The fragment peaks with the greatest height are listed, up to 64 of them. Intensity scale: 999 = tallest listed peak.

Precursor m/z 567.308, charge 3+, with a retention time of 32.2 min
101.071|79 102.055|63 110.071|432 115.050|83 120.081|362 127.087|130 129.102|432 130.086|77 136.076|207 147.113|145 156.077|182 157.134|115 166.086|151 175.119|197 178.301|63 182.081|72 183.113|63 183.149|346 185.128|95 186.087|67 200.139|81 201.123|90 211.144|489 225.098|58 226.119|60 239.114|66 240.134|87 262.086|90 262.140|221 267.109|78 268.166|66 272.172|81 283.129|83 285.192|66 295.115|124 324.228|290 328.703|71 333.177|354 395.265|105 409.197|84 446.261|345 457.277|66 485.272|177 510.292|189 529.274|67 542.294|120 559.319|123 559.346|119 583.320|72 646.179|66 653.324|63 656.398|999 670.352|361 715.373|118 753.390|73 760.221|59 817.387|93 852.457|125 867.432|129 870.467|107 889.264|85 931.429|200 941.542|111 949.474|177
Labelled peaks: 147.113 = y1; 262.140 = y2; 333.177 = y3; 446.261 = y4; 559.346 = y5; 656.398 = y6; 328.703 = y6 2+; 485.272 = b5; 542.294 = b6; 670.352 = b7; 817.387 = b8; 409.197 = b8 2+; 931.429 = b9; 129.102 = y1-H2O; 130.086 = y1-NH3; 240.134 = b2-H2O; 653.324 = b7-NH3; 753.390 = b8-CH4SO; 867.432 = b9-CH4SO; 457.277 = a5; 324.228 = IPL internal; 395.265 = PLLA internal; 510.292 = PLLAD internal; 101.071 = imm(Q); 102.055 = imm(E)
Ranking:
1) KEGGLGQM[+15.9949]NIPLLADK: 99%
Modifications: oxidation on M8
Formula: C73H126N20O24S
Calculated monoisotopic mass: 1698.8975 Da
Bonds covered: 11 of 15
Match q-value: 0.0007
Protein: thioredoxin-dependent peroxiredoxin (O3P69_005611, C1KC72)
Organism: Scylla paramamosain
Order not fixed by the main ion series: K1-L5

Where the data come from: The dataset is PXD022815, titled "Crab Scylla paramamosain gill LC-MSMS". Sample source (organism): Scylla paramamosain. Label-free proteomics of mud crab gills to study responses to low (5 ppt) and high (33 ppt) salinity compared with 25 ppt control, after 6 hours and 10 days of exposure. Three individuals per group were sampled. The peptides come from proteins digested with trypsin. Fragment spectra were generated by HCD and measured on Orbitrap Fusion Lumos.